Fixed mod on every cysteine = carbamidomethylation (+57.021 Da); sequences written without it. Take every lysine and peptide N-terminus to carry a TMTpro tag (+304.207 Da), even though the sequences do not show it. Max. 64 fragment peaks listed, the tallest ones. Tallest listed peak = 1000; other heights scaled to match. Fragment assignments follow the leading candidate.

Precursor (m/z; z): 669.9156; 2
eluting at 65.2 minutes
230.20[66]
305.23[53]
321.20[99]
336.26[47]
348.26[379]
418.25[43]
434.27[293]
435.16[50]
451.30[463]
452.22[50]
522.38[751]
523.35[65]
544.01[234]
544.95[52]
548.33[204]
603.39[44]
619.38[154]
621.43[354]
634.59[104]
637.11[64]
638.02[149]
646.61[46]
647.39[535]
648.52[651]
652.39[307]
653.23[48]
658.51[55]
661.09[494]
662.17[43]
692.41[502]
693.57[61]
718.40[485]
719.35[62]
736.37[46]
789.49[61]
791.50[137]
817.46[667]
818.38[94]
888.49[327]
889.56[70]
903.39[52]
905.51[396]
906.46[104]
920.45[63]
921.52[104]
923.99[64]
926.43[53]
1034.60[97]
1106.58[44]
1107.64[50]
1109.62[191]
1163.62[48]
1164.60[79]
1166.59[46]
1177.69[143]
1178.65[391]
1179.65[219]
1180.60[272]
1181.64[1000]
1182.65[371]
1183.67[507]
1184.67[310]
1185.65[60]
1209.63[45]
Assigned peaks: y1 451.30, y2 522.38, y3 621.43, y4 692.41, y5 791.50, y6 905.51, b1 434.27, b2 548.33, b3 647.39, b4 718.40, b5 817.46, b6 888.49, y3-H2O 603.39, a3 619.38, a5 789.49, precursor-H2O(2+) 661.09, b1 13C 435.16, y1 13C 452.22, y2 13C 523.35, y4 13C 693.57, b4 13C 719.35, b5 13C 818.38, b6 13C 889.56, y6 13C 906.46
Putative peptide: ENVAVAK
Confidence: 0.99
Modified residues: only the fixed ones
Theoretical neutral mass: 1337.8164 Da
Error: +0.2 ppm
Share of listed intensity explained: 49%
Bonds covered: 6 of 6
Source protein: Splicing regulator SDE2 (SDE2, Q6IQ49)
Protein positions: 363-369
Observed mass: 1337.817 Da
Order taken from the database: none

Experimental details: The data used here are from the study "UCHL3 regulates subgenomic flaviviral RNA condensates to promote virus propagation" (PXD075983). Organism of origin: Homo sapiens. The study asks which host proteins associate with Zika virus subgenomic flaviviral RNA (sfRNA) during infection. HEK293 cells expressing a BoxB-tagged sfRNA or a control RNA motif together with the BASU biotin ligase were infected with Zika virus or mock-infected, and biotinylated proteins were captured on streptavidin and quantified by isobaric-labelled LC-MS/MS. The sample: strain: HEK293; material: streptavidin pulldown of cell lysate; extract: biotinylated proteins (BASU proximity labelling, streptavidin enrichment); mixed conditions: ZIKV sfRNA-BoxB or control RNA motif, Zika virus or mock infection. Protease for the digest: trypsin. Instrument = Q Exactive HF; fragmentation = CID. Fragment m/z values are accurate only to about 0.5.